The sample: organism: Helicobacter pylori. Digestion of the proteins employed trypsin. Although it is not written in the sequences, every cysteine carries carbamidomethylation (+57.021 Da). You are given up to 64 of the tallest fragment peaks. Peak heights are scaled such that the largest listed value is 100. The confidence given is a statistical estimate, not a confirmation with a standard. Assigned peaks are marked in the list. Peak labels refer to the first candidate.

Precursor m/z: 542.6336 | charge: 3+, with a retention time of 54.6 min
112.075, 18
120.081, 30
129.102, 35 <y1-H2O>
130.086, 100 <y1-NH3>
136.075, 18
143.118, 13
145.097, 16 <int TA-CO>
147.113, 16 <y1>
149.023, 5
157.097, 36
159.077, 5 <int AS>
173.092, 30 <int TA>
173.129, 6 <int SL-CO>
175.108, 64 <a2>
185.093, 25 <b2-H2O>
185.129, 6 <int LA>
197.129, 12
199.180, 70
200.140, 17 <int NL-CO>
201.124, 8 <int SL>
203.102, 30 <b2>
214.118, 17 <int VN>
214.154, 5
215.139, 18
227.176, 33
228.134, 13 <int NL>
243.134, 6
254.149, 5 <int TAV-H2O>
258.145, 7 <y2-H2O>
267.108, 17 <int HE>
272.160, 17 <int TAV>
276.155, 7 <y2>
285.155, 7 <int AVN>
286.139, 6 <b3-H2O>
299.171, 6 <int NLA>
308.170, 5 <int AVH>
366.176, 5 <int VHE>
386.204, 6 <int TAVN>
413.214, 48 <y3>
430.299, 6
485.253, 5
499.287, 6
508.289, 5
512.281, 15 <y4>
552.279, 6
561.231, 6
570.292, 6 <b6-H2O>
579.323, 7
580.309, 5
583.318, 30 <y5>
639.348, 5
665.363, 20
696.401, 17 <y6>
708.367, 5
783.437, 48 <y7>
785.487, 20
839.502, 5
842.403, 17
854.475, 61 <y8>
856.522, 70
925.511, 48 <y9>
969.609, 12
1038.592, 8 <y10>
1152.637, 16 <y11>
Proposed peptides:
- TTTAVNLAASLAVHEK (confidence 99%)
Chemical formula: C70H120N20O24
Share of listed intensity explained: 62%
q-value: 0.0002
Neutral mass: 1624.879 Da
Stretches of unproven order: T3-V5
Likely also present: ILANQLGIIK/2 at m/z 541.85, with 227.176 -> b2, 430.299 -> y4, 785.487 -> y7, 856.522 -> y8, 969.609 -> y9